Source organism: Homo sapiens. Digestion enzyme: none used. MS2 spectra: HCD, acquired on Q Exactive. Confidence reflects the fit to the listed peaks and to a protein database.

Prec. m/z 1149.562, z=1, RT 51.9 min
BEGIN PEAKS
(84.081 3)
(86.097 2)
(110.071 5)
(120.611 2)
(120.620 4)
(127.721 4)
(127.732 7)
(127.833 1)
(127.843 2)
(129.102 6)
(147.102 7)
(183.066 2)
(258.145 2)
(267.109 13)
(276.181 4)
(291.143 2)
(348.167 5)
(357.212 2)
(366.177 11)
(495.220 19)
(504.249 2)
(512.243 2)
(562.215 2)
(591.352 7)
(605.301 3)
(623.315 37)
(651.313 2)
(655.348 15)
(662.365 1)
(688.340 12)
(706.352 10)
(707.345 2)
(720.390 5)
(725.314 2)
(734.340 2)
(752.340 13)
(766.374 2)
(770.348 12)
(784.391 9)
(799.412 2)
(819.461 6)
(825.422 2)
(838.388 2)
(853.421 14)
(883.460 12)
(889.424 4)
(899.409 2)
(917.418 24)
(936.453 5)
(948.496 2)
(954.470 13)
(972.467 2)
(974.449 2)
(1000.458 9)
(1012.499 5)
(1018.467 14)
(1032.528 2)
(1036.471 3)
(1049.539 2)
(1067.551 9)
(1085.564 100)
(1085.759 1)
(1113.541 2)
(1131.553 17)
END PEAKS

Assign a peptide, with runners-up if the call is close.
HEVEKM(ox)FTL
Conf.: near certain, 99%

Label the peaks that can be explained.
imm. K-NH3 (84.08) | imm. L/I (86.10) | imm. H (110.07) | int. EK (258.15) | b2+ (267.11) | int. VEK (357.21) | b3+ (366.18) | b4+ (495.22) | int. VEKM(ox) (504.25) | y5-CH4SO+ (591.35) | b5-H2O+ (605.30) | b5+ (623.32) | y5+ (655.35) | b6-CH4SO+ (706.35) | y6-CH4SO+ (720.39) | b6-H2O+ (752.34) | y6-H2O+ (766.37) | b6+ (770.35) | y6+ (784.39) | y7-CH4SO+ (819.46) | b7-CH4SO+ (853.42) | y7+ (883.46) | a7+ (889.42) | b7-H2O+ (899.41) | b7+ (917.42) | b8-CH4SO+ (954.47) | b8-H2O+ (1000.46) | y8+ (1012.50) | b8+ (1018.47) | precursor-CH4SO+ (1085.56) | precursor-H2O+ (1131.55)

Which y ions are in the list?
y5, y6, y7 and y8.

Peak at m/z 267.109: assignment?
The ion b2+ accounts for m/z 267.109: the first 2 residues (HE), charge 1+.